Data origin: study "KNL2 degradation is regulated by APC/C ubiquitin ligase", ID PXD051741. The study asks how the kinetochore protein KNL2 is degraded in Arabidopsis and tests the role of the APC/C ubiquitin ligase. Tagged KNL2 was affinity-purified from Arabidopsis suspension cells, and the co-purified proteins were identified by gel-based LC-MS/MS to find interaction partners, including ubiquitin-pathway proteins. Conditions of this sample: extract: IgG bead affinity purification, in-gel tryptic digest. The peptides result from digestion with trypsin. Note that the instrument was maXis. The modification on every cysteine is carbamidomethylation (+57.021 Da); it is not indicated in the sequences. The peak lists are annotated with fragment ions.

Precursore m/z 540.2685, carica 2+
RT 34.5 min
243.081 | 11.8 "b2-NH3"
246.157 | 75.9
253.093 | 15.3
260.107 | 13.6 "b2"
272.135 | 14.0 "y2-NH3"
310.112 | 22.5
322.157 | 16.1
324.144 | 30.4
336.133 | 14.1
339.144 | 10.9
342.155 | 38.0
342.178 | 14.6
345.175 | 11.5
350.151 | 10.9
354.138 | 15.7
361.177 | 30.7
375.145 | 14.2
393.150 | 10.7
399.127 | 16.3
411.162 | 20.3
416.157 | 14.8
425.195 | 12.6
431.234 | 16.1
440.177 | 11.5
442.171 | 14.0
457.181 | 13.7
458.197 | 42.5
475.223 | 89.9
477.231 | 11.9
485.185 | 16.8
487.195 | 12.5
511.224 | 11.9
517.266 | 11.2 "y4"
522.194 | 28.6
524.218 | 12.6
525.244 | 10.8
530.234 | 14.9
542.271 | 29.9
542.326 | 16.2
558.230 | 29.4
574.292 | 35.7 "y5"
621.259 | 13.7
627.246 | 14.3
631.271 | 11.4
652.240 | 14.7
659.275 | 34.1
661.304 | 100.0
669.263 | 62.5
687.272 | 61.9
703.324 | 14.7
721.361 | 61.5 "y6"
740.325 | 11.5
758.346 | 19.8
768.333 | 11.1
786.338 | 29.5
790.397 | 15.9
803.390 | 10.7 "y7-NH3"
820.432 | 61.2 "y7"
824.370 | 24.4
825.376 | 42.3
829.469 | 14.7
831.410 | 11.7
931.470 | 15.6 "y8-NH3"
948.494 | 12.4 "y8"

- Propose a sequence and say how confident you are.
  MQVFGVENR, near certain